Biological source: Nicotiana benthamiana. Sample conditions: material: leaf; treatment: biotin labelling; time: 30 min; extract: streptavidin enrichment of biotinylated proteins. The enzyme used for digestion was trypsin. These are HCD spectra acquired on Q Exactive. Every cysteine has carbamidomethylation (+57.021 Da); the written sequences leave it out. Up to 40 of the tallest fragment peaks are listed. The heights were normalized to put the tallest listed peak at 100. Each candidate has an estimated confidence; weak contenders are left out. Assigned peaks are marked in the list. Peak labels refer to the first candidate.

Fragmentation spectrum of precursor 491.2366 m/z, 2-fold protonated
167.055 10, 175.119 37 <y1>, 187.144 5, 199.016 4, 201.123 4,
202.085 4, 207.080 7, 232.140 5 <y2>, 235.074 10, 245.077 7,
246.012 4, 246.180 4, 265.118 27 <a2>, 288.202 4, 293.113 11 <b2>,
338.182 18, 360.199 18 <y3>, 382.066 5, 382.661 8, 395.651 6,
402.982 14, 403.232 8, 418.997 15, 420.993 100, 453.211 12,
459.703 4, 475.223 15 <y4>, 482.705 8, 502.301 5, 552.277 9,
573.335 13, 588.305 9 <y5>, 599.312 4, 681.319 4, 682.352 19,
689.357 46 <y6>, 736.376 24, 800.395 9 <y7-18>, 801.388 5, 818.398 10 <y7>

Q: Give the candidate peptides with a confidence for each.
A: YETIDQGR (very strong)